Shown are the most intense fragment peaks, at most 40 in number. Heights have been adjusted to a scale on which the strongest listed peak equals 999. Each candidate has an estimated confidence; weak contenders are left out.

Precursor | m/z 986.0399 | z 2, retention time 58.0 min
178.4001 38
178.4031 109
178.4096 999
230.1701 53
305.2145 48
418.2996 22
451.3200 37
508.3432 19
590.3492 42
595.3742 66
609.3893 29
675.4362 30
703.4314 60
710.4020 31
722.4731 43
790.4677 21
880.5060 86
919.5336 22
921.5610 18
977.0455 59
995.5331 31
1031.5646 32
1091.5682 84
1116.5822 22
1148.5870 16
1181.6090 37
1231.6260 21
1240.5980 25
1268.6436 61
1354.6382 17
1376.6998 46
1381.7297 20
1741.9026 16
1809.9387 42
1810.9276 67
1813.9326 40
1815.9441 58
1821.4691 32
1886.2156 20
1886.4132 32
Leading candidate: [TMTpro]-PTSISWDGLDSGK[TMTpro] [confident]
Formula: C75[13C]14H141N17[15N]4O28
Monoisotopic mass: 1970.0606 Da
Mass error: +2.4 ppm
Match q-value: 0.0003
Matched peaks: 880.5060 (y(6)); 1091.5682 (b(7)); 595.3742 (y(3)); 1268.6436 (y(9)); 703.4314 (b(4)); 305.2145 (whole tag); 1376.6998 (b(10)); 590.3492 (b(3)); 451.3200 (y(1)); 1181.6090 (y(8)); 995.5331 (y(7)); 710.4020 (y(4)); 675.4362 (a(4)); 790.4677 (b(5)); 1381.7297 (y(10)); 508.3432 (y(2)); 1148.5870 (b(8))

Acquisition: The sample originates from Homo sapiens. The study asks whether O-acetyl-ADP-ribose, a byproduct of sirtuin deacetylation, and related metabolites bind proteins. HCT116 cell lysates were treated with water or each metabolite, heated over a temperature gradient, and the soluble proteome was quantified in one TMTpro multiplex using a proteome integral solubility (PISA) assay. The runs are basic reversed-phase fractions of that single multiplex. Sample details: strain: HCT116; material: cell lysate; extract: soluble fraction after 48-58 °C heat gradient; multiplexed treatments: water control, O-acetyl-ADP-ribose, ADP-ribose, nicotinamide, NAD, AMP (1 mM each). Enzyme: trypsin. Spectra were acquired by HCD fragmentation; the instrument was Orbitrap Fusion Lumos.